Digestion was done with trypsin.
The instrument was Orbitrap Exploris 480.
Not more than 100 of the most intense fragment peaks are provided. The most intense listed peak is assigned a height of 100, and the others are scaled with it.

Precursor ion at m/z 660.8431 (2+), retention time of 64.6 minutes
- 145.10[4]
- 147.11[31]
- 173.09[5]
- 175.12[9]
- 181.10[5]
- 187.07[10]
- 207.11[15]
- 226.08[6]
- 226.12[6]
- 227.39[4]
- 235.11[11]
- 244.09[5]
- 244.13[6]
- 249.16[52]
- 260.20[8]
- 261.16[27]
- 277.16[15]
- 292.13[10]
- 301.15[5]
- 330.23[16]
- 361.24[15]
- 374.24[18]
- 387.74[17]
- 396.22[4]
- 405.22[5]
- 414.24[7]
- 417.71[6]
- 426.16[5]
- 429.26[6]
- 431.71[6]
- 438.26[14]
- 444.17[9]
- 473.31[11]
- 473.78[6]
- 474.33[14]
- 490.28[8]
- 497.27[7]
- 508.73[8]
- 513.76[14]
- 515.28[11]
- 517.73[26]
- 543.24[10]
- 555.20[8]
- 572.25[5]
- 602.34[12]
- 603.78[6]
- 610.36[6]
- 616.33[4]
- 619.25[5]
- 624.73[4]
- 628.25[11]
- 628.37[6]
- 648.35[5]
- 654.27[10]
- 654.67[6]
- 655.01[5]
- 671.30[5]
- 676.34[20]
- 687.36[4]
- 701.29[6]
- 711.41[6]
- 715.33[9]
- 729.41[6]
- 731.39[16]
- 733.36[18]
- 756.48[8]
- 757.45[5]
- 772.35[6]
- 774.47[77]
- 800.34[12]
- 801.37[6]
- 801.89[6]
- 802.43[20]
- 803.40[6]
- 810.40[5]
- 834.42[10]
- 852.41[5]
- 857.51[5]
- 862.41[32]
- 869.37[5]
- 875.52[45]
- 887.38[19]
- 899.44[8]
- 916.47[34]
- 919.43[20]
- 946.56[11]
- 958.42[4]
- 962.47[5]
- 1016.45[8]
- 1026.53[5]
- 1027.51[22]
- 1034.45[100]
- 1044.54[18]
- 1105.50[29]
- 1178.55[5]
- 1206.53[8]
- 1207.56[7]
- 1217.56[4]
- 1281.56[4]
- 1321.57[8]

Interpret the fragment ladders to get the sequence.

Since the precursor at m/z 660.8431 has charge 2+, its neutral mass is 1319.672 Da.

y series, C-terminal end first, starting from the mass of water plus a proton (19.018):
y1 147.11: +128.09 = K
y2 261.16: +114.05 = N
y3 374.24: +113.08 = L/I
y4 473.31: +99.07 = V
y6 731.39: +258.08 = possibly E + E
y7 802.43: +71.04 = A
y8 916.47: +114.04 = N
y9 1044.54: +128.07 = Q
What is left from the last y ion to MH+: 276.14 = a gap, perhaps L/I + Y

b ladder from the N-terminus, baseline proton = 1.007:
b2 277.16: +276.15 = a gap, perhaps L/I + Y
b3 405.22: +128.06 = Q

What the steps support is [276.15]QNA[258.08]VLNK; they leave the rest open. Leu and Ile weigh the same, so both are written L.

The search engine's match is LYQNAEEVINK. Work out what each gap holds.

276.15: LY, 276.147 by calculation
258.08: EE, 258.085 by calculation
Calculated mass 1319.672 Da; observed 1319.672 Da.

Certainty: 0.99
Explained peaks:
- 147.11: y(1)
- 244.13: y(2)-NH3
- 249.16: a(2)
- 261.16: y(2)
- 277.16: b(2)
- 374.24: y(3)
- 405.22: b(3)
- 444.17: NAEE internal
- 473.31: y(4)
- 513.76: y(9)-H2O(2+)
- 731.39: y(6)
- 802.43: y(7)
- 899.44: y(8)-NH3
- 916.47: y(8)
- 1026.53: y(9)-H2O
- 1027.51: y(9)-NH3
- 1044.54: y(9)